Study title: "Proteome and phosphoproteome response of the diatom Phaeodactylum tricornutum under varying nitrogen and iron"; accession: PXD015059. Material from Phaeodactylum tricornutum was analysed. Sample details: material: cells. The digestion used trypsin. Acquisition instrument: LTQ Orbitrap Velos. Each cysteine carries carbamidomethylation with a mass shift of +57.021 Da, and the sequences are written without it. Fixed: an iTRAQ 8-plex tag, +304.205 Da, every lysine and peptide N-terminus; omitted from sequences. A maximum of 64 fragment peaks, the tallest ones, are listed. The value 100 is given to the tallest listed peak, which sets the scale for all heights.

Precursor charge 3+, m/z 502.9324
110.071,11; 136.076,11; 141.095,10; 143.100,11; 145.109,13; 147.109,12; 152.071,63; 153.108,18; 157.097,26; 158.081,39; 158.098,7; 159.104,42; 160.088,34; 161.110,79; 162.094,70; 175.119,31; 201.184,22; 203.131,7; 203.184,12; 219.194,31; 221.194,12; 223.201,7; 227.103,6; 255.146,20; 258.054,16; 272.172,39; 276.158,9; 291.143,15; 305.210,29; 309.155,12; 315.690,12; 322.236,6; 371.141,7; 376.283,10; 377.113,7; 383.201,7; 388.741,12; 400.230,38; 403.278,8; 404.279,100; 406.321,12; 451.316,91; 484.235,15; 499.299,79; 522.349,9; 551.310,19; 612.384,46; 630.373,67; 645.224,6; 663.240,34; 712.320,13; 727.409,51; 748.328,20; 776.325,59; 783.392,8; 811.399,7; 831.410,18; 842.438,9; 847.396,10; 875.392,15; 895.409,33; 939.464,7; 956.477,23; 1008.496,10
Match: VM[+15.9949]NDDLVQPR
Confidence: 99%
Chemical formula: C56[13C]7H107N18[15N]O21S | Explained intensity: 36% | Bond coverage: 9 of 9 | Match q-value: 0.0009 | Species: Phaeodactylum tricornutum
Explained peaks:
y1: 175.119
y2-NH3: 255.146
y2: 272.172
tag ion: 305.210
a1: 376.283
internal M[+15.9949]ND: 377.113
y3-NH3: 383.201
y3: 400.230
b1: 404.279
y4: 499.299
b2: 551.310
y5: 612.384
y6: 727.409
b5-CH4SO: 831.410
y7: 842.438
b5: 895.409
y8-NH3: 939.464
y8: 956.477
b6: 1008.496